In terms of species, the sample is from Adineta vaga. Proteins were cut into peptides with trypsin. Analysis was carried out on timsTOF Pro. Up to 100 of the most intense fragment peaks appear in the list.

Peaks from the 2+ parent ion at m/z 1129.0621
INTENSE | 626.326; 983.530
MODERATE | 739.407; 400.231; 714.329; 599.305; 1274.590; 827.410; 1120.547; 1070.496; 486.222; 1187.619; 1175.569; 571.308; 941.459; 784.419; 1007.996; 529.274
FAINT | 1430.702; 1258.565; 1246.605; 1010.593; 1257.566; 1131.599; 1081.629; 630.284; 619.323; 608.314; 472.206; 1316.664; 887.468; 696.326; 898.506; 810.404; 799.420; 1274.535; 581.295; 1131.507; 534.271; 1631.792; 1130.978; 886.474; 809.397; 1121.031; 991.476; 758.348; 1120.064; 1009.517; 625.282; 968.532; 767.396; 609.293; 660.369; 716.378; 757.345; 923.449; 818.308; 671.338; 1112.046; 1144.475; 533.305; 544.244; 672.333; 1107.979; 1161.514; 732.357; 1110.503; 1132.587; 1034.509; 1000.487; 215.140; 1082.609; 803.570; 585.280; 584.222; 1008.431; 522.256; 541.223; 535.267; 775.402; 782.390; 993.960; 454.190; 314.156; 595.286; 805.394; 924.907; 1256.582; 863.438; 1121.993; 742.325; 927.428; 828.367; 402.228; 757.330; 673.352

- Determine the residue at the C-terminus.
  Residue: arginine (R).

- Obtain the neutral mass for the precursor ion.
  Take the m/z, subtract 1.00728, multiply what remains by 2, and you get 2256.110 Da.

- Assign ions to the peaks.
  400.231 is y(4) | 529.274 is y(5) | 626.326 is y(6) | 739.407 is y(7) | 886.474 is y(8) | 983.530 is y(9) | 1187.619 is y(11) | 1316.664 is y(12) | 1430.702 is y(13) | 1007.996 is y(18)(2+) | 486.222 is b(4) | 599.305 is b(5) | 714.329 is b(6) | 827.410 is b(7) | 941.459 is b(8) | 1070.496 is b(9) | 1274.590 is b(11) | 1631.792 is b(14) | 608.314 is y(6)-18 | 609.293 is y(6)-17 | 581.295 is b(5)-18 | 696.326 is b(6)-18 | 809.397 is b(7)-18 | 923.449 is b(8)-18 | 1110.503 is b(10)-17 | 1256.582 is b(11)-18 | 1257.566 is b(11)-17 | 215.140 is a(2) | 571.308 is a(5) | 799.420 is a(7) | 1120.064 is p-18(2+) | 1120.547 is p-17(2+) | 472.206 is QDID internal | 1258.565 is b(11)-17 13C

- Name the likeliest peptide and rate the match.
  {"IEQDIDLNEGFPFLPEPAGR": 0.99}

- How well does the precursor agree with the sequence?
  The theoretical value, m/z 1129.0604, yields a relative error of +1.5 ppm.

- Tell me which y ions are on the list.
  y4, y5, y6, y7, y8, y9, y11, y12, y13 and y18.

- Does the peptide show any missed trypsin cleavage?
  There are none.